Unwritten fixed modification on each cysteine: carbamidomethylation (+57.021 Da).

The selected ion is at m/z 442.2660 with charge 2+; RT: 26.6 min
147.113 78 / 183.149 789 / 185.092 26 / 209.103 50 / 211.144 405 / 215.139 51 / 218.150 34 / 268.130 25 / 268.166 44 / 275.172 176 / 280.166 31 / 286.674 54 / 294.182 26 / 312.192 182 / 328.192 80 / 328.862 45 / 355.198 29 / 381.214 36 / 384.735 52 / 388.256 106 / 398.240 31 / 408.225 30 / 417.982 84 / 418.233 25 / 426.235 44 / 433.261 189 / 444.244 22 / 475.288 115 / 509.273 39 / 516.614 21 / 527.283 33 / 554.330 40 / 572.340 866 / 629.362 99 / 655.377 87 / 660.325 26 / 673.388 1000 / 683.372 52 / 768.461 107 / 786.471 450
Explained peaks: y1 (147.113), y2 (218.150), y3 (275.172), y4 (388.256), y5 (475.288), y6 (572.340), y6^2 (286.674), y7 (673.388), y8 (786.471), b2 (211.144), b3 (312.192), y6-H2O (554.330), y7-H2O (655.377), y7-H2O^2 (328.192), y8-H2O (768.461), y8-H2O^2 (384.735), b3-H2O (294.182), a2 (183.149), prec-H2O^2 (433.261), int(PS) (185.092), int(LT) (215.139), int(PSIG) (355.198), int(PSIGA) (426.235)
Hits:
- PLTPSIGAK (99%)
Modified residues: none
Chemical formula: C40H70N10O12
Matched intensity: 88%
Bonds covered: 8 of 8
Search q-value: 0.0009
Source protein: Cyclin-dependent kinase 13 (CDK13, Q14004)
Location: 586-594
Organism: Homo sapiens
Stretches of unproven order: none

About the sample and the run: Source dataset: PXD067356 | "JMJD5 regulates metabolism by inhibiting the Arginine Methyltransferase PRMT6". The study's record names Homo sapiens and Mus musculus. Sample conditions: genotype: JMJD5 catalytically dead mutant. Proteins were cut into peptides with trypsin. Recorded with HCD fragmentation (instrument: Orbitrap Fusion Lumos).